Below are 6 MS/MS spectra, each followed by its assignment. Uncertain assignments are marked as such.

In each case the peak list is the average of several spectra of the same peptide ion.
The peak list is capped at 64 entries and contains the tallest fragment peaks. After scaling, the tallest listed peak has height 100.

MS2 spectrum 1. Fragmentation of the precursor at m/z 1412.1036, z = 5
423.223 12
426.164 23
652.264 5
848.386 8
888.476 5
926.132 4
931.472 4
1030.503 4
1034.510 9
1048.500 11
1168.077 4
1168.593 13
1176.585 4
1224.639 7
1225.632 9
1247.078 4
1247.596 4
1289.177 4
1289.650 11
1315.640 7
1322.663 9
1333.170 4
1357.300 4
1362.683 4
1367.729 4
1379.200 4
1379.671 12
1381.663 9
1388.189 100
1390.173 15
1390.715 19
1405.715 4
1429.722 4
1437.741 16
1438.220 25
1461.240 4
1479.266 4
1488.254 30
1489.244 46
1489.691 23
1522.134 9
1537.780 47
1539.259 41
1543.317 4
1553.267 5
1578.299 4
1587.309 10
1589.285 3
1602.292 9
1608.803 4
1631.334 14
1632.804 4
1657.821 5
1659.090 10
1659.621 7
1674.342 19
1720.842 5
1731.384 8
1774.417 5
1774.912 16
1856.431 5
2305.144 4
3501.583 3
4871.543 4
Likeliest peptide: DYFPEPVTVSWNSGALTSGVHTFPAVLQ[Deamidated]SSGLYSLSSVVTVPSSSLGTQTYIC[Carbamidomethyl]NVNHKPSNTKVDK, 0.30; or DYFPEPVTVSWN[Deamidated]SGALTSGVHTFPAVLQSSGLYSLSSVVTVPSSSLGTQTYIC[Carbamidomethyl]NVNHKPSNTKVDK, 0.20; or DYFPEPVTVSWNSGALTSGVHTFPAVLQSSGLYSLSSVVTVPSSSLGTQTYIC[Carbamidomethyl]NVN[Deamidated]HKPSNTKVDK, 0.05
Identified fragments (top candidate): y(8)+ (888.476); y(11)+++ (423.223); y(25)++ (1388.189); y(26)++ (1437.741); y(27)++ (1488.254); y(28)++ (1537.780); y(29)++ (1587.309); y(31)++ (1674.342); y(33)++ (1774.417); y(43)+++ (1522.134); b(3)+ (426.164); b(5)+ (652.264); b(7)+ (848.386); b(9)+ (1048.500); b(23)++ (1247.078); y(25)-H2O++ (1379.200); y(25)-NH3++ (1379.671); y(27)-H2O++ (1479.266); y(29)-H2O++ (1578.299); b(9)-H2O+ (1030.503); b(31)-NH3++ (1608.803); b(23)++ isotope (1247.596); y(26)++ isotope (1438.220); y(33)++ isotope (1774.912)

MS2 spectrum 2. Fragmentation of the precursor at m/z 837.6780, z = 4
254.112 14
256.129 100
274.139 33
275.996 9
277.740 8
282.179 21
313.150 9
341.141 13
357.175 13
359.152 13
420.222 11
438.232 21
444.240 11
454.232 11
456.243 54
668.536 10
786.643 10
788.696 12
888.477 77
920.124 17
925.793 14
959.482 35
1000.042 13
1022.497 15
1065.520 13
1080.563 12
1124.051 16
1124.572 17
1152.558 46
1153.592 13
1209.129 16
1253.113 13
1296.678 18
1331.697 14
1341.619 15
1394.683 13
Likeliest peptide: SSVVTVPSSSLGTQTYIC[Carbamidomethyl]NVNHKPSNTKVDK, 0.90
Explained intensity: 55%; Backbone bonds with an ion: 9 of 30
Identified fragments: y(8)+ (888.477); y(10)+ (1153.592); y(12)+++ (456.243); y(19)++ (1124.051); y(20)++ (1152.558); y(21)++ (1209.129); y(25)+++ (925.793); b(3)+ (274.139); b(26)+++ (920.124); b(3)-H2O+ (256.129); int(PSSS) (359.152); int(TKVD) (444.240)

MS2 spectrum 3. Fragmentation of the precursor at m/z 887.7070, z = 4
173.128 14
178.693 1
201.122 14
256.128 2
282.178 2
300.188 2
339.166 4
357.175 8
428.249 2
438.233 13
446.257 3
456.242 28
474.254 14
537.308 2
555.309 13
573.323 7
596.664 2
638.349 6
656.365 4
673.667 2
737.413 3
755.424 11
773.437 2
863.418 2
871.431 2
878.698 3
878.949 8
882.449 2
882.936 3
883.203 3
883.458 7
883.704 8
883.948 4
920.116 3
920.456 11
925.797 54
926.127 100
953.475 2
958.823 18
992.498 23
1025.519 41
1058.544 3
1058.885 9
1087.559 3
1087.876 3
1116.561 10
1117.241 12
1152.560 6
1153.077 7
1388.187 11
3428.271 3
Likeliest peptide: SLSSVVTVPSSSLGTQTYIC[Carbamidomethyl]NVNHKPSNTKVDK, 0.90
Explained intensity: 78%; Backbone bonds with an ion: 8 of 32
Identified fragments: y(20)++ (1152.560); y(25)++ (1388.187); y(25)+++ (925.797); y(26)+++ (958.823); y(27)+++ (992.498); y(28)+++ (1025.519); y(29)+++ (1058.544); y(30)+++ (1087.559); y(31)+++ (1116.561); b(2)+ (201.122); b(5)+ (474.254); b(6)+ (573.323); b(8)+ (773.437); b(4)-H2O+ (357.175); b(6)-H2O+ (555.309); b(7)-H2O+ (656.365); b(8)-H2O+ (755.424); a(2)+ (173.128); a(5)+ (446.257); parent-H2O++++ (883.203); parent-NH3++++ (883.458); int(VVT-H2O) (282.178); int(VVT) (300.188); parent-NH3++++ isotope (883.704); parent-NH3++++ 2nd isotope (883.948); y(25)+++ isotope (926.127); y(29)+++ isotope (1058.885); y(30)+++ isotope (1087.876); y(20)++ isotope (1153.077)

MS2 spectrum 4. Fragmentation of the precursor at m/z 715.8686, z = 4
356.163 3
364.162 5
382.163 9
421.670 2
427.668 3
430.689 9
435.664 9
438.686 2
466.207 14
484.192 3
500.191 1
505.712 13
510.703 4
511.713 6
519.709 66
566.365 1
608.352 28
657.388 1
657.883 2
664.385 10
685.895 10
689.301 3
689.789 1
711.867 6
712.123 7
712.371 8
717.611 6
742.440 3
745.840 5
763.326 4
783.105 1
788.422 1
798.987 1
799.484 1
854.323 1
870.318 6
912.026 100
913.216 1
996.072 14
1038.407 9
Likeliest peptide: THTC[Carbamidomethyl]PP[Oxidation]C[Carbamidomethyl]PAPELLGGPSVFLFPPKPK, 0.30; or THTC[Carbamidomethyl]P[Oxidation]PC[Carbamidomethyl]PAPELLGGPSVFLFPPKPK, 0.30; or TH[Oxidation]TC[Carbamidomethyl]PPC[Carbamidomethyl]PAPELLGGPSVFLFPPKPK, 0.25
Identified fragments (top candidate): y(5)+ (566.365); y(12)++ (657.388); y(13)++ (685.895); y(14)++ (742.440); y(17)++ (912.026); y(17)+++ (608.352); y(19)++ (996.072); y(19)+++ (664.385); b(4)+ (500.191); b(7)+ (870.318); b(7)++ (435.664); b(8)++ (484.192); b(9)+ (1038.407); b(9)++ (519.709); b(12)++ (689.301); b(13)++ (745.840); b(9)-H2O++ (510.703)

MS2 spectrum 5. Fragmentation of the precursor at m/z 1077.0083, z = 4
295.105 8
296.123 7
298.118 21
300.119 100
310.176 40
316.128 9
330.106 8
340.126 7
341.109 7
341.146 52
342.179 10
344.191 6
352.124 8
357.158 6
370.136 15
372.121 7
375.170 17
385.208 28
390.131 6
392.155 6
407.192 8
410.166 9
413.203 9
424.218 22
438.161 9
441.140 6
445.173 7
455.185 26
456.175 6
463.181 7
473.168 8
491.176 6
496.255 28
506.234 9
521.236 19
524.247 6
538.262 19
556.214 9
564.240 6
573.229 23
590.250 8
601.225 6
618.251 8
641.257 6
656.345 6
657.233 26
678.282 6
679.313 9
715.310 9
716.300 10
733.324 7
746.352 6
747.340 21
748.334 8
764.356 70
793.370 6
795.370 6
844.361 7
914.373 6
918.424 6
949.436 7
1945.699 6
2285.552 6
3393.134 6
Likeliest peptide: EEMTKNQVSLTC[Carbamidomethyl]LVKGFYPSDIAVEWESNGQPENNYK, 0.90
Explained intensity: 61%; Backbone bonds with an ion: 9 of 36
Identified fragments: y(2)+ (310.176); y(3)+ (424.218); y(4)+ (538.262); y(6)+ (764.356); y(8)+ (949.436); b(3)+ (390.131); b(4)+ (491.176); b(6)+ (733.324); b(9)++ (524.247); y(3)-NH3+ (407.192); y(4)-NH3+ (521.236); y(6)-H2O+ (746.352); b(3)-H2O+ (372.121); b(4)-H2O+ (473.168); b(6)-H2O+ (715.310); b(6)-NH3+ (716.300); a(4)+ (463.181); int(PSD) (300.119); int(PEN) (341.146); int(NQV) (342.179); int(TKN) (344.191); int(LTC[Carbamidomethyl]-H2O) (357.158); int(LTC[Carbamidomethyl]) (375.170); int(NNY) (392.155); int(PSDI) (413.203); int(EWE) (445.173); int(PENN) (455.185); int(KGFY) (496.255); int(PENNY) (618.251)

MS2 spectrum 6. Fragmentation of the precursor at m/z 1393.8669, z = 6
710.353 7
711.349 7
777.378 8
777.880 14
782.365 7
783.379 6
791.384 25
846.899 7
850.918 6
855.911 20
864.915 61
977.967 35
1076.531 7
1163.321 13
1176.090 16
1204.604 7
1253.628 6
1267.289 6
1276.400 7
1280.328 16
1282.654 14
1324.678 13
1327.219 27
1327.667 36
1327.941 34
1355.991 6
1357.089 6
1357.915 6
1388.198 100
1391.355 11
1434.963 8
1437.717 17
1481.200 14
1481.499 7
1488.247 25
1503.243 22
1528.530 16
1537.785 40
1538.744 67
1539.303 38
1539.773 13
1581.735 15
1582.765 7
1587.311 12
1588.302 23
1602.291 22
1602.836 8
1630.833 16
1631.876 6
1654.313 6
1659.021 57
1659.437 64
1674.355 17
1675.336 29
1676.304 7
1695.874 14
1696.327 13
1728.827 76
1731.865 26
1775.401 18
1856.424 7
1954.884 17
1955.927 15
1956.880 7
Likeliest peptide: STSGGTAALGC[Carbamidomethyl]LVKDYFPEPVTVSWNSGALTSGVHTFPAVLQSSGLYSLSSVVTVPSSSLGTQTYIC[Carbamidomethyl]NVNHKPSNTKVDK, 0.60
Identified fragments: y(25)++ (1388.198); y(26)++ (1437.717); y(27)++ (1488.247); y(28)++ (1537.785); y(29)++ (1587.311); y(30)++ (1630.833); y(31)++ (1674.355); b(16)+ (1581.735); b(16)++ (791.384); b(17)+ (1728.827); b(17)++ (864.915); b(19)+ (1954.884); b(19)++ (977.967); b(23)++ (1176.090); b(16)-H2O++ (782.365); b(17)-H2O++ (855.911)

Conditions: Fragmentation used: HCD.